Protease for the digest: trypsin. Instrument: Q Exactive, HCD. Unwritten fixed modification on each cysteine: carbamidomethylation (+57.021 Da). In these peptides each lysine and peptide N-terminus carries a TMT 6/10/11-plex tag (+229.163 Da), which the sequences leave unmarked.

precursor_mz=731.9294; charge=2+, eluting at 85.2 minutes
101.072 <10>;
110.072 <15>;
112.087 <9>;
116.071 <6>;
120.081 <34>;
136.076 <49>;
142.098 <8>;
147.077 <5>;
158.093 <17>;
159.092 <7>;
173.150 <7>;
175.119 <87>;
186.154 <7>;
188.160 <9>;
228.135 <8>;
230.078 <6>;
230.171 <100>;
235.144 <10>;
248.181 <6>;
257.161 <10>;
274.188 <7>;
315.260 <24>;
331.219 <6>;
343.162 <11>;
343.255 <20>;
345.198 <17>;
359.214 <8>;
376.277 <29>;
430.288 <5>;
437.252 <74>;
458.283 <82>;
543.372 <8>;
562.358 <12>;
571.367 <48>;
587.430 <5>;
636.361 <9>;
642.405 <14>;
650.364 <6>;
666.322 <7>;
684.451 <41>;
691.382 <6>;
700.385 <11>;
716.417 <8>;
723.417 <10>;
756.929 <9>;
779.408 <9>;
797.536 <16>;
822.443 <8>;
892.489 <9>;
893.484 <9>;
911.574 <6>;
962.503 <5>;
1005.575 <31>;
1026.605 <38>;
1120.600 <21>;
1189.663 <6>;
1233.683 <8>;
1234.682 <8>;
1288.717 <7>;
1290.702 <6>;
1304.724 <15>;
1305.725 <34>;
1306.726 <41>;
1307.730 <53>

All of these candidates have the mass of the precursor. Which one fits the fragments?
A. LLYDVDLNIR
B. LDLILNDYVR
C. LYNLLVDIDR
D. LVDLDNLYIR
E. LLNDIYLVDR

It's B: LDLILNDYVR. Matching b and y ions: 4 for A, 16 for B, 4 for C, 4 for D and 5 for E.

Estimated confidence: secure
Peaks accounted for: 112.087 = imm(R-NH3), 136.076 = imm(Y), 158.093 = y1-NH3, 175.119 = y1, 228.135 = internal LN, 230.078 = internal ND, 230.171 = tag ion, 257.161 = y2-NH3, 274.188 = y2, 315.260 = a1, 343.162 = internal LND, 343.255 = b1, 430.288 = a2, 437.252 = y3, 458.283 = b2, 543.372 = a3, 571.367 = b3, 666.322 = y5, 684.451 = b4, 723.417 = precursor-NH3^2, 779.408 = y6, 797.536 = b5, 892.489 = y7, 911.574 = b6, 1005.575 = y8, 1026.605 = b7, 1120.600 = y9, 1189.663 = b8